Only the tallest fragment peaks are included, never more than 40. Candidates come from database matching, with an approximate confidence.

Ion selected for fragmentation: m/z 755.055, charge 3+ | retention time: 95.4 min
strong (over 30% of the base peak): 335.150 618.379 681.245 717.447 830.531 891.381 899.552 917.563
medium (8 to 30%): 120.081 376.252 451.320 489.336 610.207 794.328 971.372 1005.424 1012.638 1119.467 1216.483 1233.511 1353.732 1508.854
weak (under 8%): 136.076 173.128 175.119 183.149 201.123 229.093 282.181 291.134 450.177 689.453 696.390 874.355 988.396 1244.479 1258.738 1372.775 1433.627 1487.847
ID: [TMTpro]-ALEVLSINNNPLAC[Carbamidomethyl]DC[Carbamidomethyl]R
Reliability: 99%
Formula: C88[13C]7H160N26[15N]2O31S2; Calculated monoisotopic mass: 2262.1421 Da; Explained intensity: 88%; Cleavages seen: 16 of 16; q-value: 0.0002; Species: Rattus norvegicus; Neutral mass: 2262.143 Da; Stretches of unproven order: none
Ions assigned:
y7	891.381
b4	717.447
b3	618.379
b6-H2O	899.552
b5	830.531
y2	335.150
y5	681.245
b6	917.563
y10	1233.511
y8	1005.424
y4	610.207
y6	794.328
y9	1119.467
b2	489.336
b7-H2O	1012.638
y10-NH3	1216.483
b1	376.252
y1	175.119
b9	1258.738
int PLA	282.181
int LS-CO	173.128
y12	1433.627
y7-NH3	874.355
a4	689.453
int LS	201.123
b10	1372.775
int NN	229.093
y3	450.177
y8-NH3	988.396

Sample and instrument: Material from Rattus norvegicus was analysed. Sample conditions: material: hippocampus; time: young adult (8 weeks old at start); tmt mix: ethanol gavage and water gavage rats; fraction: 7. Proteolysis: trypsin. Acquisition was done on Q Exactive HF.